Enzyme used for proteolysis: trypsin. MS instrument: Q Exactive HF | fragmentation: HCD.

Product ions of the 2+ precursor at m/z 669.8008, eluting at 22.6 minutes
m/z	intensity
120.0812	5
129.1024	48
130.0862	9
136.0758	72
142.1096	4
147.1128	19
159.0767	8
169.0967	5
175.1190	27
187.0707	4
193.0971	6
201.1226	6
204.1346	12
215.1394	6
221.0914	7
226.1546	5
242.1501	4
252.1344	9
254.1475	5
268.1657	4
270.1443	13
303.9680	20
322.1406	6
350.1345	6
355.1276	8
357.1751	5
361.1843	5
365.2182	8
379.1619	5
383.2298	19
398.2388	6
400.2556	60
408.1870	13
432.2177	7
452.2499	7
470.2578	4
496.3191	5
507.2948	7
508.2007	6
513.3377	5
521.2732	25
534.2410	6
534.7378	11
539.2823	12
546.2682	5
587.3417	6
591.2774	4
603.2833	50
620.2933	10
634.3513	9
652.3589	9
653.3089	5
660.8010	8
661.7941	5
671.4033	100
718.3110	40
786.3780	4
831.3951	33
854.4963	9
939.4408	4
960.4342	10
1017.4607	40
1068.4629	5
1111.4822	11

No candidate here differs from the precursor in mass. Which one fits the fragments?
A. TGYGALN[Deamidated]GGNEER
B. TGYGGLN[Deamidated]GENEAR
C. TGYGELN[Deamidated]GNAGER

Choice C, TGYGELN[Deamidated]GNAGER.

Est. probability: 99%
Ions assigned: 136.0758 = immonium Y, 159.0767 = b2, 175.1190 = y1, 322.1406 = b3, 350.1345 = int. YGE, 361.1843 = y3, 379.1619 = b4, 432.2177 = y4, 508.2007 = b5, 546.2682 = y5, 603.2833 = y6, 660.8010 = p-H2O^2, 718.3110 = y7, 831.3951 = y8, 960.4342 = y9, 1017.4607 = y10